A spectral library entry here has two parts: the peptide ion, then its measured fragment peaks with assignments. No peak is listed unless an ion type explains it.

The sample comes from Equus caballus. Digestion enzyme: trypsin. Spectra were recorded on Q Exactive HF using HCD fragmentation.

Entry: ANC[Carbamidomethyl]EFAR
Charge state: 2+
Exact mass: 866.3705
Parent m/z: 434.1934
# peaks
120.081 | 9999 [immonium F];
133.043 | 974 [immonium C(cam)];
158.092 | 813 [a2];
169.061 | 1699 [b2-NH3];
175.119 | 4317 [y1];
186.087 | 1752 [b2];
246.156 | 1548 [y2];
332.645 | 450 [y5-H2O^2];
341.651 | 618 [y5^2];
393.225 | 3589 [y3];
522.265 | 2716 [y4];
682.298 | 5621 [y5];
779.313 | 1179 [y6-NH3];
796.334 | 612 [y6]
END
Confidence in the match: 0.99